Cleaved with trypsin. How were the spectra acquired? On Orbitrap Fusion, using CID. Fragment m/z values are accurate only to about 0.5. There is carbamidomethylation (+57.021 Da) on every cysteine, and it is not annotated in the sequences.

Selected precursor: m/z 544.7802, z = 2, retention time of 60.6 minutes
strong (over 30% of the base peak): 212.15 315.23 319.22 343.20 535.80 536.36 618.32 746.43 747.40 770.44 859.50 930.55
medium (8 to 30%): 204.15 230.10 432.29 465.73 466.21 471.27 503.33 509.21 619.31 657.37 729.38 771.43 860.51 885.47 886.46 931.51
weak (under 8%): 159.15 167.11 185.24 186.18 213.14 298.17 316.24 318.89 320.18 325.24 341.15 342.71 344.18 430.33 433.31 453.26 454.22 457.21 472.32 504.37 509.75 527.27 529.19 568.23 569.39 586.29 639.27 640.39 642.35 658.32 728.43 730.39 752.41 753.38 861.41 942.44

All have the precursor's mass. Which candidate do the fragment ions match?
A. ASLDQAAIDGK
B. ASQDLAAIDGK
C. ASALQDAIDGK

C, peptide ASALQDAIDGK.

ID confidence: secure
Peak labels:
  204.15 y(2) +GK
  319.22 y(3) +D
  432.29 y(4) +I
  503.33 y(5) +A
  618.32 y(6) +D
  746.43 y(7) +Q
  859.50 y(8) +L
  430.33 y(8)²⁺
  930.55 y(9) +A
  465.73 y(9)²⁺
  509.21 y(10)²⁺ +S
  159.15 b(2) +AS
  230.10 b(3) +A
  343.20 b(4) +L
  471.27 b(5) +Q
  586.29 b(6) +D
  657.37 b(7) +A
  770.44 b(8) +I
  885.47 b(9) +D
  942.44 b(10) +G
  728.43 y(7)-H2O
  729.38 y(7)-NH3
  212.15 b(3)-H2O
  325.24 b(4)-H2O
  453.26 b(5)-H2O
  454.22 b(5)-NH3
  568.23 b(6)-H2O
  639.27 b(7)-H2O
  752.41 b(8)-H2O
  315.23 a(4)
  535.80 prec-H2O²⁺
  433.31 y(4) 13C
  472.32 b(5) 13C
  504.37 y(5) 13C
  619.31 y(6) 13C
  658.32 b(7) 13C
  730.39 y(7)-NH3 13C
  747.40 y(7) 13C
  771.43 b(8) 13C
  860.51 y(8) 13C
  886.46 b(9) 13C
  931.51 y(9) 13C